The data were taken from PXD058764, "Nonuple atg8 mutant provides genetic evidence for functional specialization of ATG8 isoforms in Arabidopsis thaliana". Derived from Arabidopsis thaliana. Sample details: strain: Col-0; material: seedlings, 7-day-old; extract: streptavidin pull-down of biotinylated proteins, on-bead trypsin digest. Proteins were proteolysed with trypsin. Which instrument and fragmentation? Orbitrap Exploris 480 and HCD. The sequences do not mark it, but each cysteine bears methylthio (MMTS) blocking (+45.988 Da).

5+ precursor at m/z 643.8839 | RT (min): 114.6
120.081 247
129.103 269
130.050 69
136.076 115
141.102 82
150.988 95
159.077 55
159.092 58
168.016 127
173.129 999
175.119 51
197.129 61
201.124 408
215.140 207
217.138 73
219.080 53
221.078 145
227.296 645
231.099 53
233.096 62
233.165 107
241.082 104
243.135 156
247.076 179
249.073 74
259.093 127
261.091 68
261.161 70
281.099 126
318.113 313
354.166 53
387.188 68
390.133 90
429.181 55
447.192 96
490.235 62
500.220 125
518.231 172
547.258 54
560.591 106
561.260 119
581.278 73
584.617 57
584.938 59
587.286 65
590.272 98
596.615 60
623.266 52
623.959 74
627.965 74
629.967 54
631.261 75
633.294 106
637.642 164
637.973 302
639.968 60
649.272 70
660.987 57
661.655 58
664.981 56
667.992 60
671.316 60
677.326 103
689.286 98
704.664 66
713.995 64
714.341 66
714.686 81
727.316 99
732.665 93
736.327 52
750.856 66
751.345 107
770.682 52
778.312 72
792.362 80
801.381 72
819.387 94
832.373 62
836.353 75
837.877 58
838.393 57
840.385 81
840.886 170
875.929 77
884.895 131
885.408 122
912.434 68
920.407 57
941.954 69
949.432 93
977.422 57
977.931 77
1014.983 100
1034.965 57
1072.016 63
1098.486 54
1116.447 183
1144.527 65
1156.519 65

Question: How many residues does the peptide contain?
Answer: Length: 28 residues.

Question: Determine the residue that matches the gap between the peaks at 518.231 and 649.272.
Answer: The spacing of 131.041 matches methionine (M), whose residue mass is 131.040.

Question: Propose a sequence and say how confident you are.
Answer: SLMDAMEELELNAHNAAMKPDHAHMFLC (99%)

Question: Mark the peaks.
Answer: imm(F) at 120.08, y1 at 168.02, a2 at 173.13, b2 at 201.12, y2 at 281.10, MDA internal at 318.11, MEE internal at 390.13, b4-H2O at 429.18, b4 at 447.19, a5 at 490.24, b5-H2O at 500.22, b5 at 518.23, b6-H2O at 631.26, b6 at 649.27, PDHAHM internal at 689.29, y19^3 at 732.67, b7 at 778.31, b15-H2O^2 at 840.89, y15^2 at 884.90, b16^2 at 885.41, y16^2 at 920.41, y17^2 at 977.42, b18-NH3^2 at 977.93, y19^2 at 1098.49, y9 at 1116.45, b21^2 at 1156.52